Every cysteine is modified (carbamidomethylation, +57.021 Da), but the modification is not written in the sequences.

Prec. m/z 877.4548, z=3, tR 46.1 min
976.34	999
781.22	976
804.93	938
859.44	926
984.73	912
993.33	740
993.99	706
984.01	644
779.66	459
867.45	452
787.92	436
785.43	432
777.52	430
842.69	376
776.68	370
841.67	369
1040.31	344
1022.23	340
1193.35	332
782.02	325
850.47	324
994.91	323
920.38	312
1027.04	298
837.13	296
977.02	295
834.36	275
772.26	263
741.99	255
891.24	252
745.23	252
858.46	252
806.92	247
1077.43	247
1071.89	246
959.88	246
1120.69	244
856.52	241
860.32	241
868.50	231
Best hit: YLNSFSHVGAGIVHAINYVVQDAR [good, 90%]
Modifications: none; Formula: C119H180N34O34; Precursor mass error: +0.9 ppm; Matched intensity: 19%; Bonds covered: 9 of 23; Protein match: Collagen alpha-2(VI) chain (COL6A2, A0A9L0T114); Order not fixed by the main ion series: Y1-N3, S4-S6, H7-H14, Y18-V19, Q21-D22, A23-R24
What each peak is:
741.99 → b(14)(2+)
777.52 → b(15)(2+)
834.36 → b(16)(2+)
850.47 → y(7)
891.24 → b(17)(2+)
959.88 → y(18)(2+)
1022.23 → b(19)(2+)
1071.89 → b(20)(2+)
1077.43 → y(9) or y(20)(2+)
1120.69 → y(21)(2+)
1193.35 → b(22)(2+)

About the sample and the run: Sample origin: Equus caballus. Digestion: trypsin. The peptides were measured on Orbitrap Fusion. Fragment masses are of low resolution, good to about 0.5 m/z.